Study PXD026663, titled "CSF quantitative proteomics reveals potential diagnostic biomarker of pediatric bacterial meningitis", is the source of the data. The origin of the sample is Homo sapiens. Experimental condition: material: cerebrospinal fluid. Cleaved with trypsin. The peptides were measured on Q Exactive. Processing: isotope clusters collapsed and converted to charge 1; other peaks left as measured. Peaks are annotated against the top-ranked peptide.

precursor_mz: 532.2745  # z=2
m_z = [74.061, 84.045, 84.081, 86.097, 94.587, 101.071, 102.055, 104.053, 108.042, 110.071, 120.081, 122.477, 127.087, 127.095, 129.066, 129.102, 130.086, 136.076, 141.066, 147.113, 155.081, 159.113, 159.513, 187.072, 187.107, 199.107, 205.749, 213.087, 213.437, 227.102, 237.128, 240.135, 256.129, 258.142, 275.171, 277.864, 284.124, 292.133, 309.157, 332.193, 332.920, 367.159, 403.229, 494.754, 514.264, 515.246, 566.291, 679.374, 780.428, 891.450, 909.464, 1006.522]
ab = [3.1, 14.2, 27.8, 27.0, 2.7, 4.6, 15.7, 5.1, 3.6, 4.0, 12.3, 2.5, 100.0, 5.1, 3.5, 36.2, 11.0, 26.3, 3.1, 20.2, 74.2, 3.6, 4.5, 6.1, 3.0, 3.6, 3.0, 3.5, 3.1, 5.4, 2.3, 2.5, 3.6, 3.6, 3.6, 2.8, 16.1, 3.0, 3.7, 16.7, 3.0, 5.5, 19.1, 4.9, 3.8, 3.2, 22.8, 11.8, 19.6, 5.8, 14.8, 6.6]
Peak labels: 74.061 -> immonium T, 84.045 -> immonium E-H2O, 84.081 -> immonium K-NH3, 86.097 -> immonium L/I, 101.071 -> immonium Q, 102.055 -> immonium E, 127.087 -> a2+, 129.066 -> int. AG, 129.102 -> y1-H2O+, 130.086 -> y1-NH3+, 136.076 -> immonium Y, 147.113 -> y1+, 155.081 -> b2+, 199.107 -> int. PE-CO, 227.102 -> int. PE, 256.129 -> a3+, 258.142 -> y2-NH3+, 275.171 -> y2+, 284.124 -> b3+, 332.193 -> y3+, 367.159 -> b4-H2O+, 403.229 -> y4+, 494.754 -> y9-H2O++, 566.291 -> y5+, 679.374 -> y6+, 780.428 -> y7+, 891.450 -> y8-H2O+, 909.464 -> y8+, 1006.522 -> y9+
Matches:
1. GPETLYAGQK: near certain, 99%
Bonds covered: 9 of 9
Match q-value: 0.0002
Source protein: Neurexin-3 (NRXN3, Q9Y4C0)
Protein positions: 761-770
Taxon: Homo sapiens
Precursor neutral mass: 1062.534 Da